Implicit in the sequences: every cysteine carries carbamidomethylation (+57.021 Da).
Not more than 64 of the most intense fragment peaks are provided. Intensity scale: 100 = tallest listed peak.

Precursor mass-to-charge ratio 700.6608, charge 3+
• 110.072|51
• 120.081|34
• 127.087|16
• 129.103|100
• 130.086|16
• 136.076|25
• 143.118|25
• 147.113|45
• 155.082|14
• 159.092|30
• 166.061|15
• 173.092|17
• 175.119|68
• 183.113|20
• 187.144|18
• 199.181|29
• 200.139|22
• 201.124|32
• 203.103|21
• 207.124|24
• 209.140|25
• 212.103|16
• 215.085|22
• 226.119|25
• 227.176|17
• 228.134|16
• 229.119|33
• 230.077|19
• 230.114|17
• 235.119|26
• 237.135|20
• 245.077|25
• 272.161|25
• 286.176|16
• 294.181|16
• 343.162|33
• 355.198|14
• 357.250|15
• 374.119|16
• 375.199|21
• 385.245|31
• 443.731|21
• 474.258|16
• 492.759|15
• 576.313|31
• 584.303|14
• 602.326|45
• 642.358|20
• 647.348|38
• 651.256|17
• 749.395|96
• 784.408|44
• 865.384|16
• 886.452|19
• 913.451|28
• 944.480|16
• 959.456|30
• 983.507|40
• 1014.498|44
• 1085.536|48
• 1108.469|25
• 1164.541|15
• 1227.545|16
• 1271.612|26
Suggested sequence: LDNLDEEWATEHASQVSR 0.99
Mods: none
Bonds covered: 10 of 17
From protein: Protein odr-4 homolog (Odr4, Q4PJX1)
Measured neutral mass: 2098.961 Da
Residues whose order the peaks leave open: L1-D2, L4-E7, S14-S17
Assigned peaks: 110.072 H immonium, 159.092 W immonium, 175.119 y1, 201.124 a2, 229.119 b2, 343.162 b3, 374.119 DEE internal, 576.313 y5, 647.348 y6, 784.408 y7, 913.451 y8, 1014.498 y9, 1085.536 y10, 1271.612 y11

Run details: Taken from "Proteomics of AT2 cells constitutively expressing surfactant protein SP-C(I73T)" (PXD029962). The biological material was derived from Mus musculus. Proteomic comparison of isolated lung alveolar type 2 cells from postnatal day 21 mice. Mice carry the surfactant protein C I73T knock-in mutation, with or without AT2-specific Emc3 deletion, and are compared with controls. The aim is to see how Emc3 loss changes the proteome altered by the mutation. Experimental condition: strain: C57BL/6J; material: isolated lung alveolar type 2 cells; genotype: Sftpc I73T knock-in (I73T/CreERT). The digest was prepared with trypsin. Acquisition details: instrument Q Exactive HF, fragmentation HCD.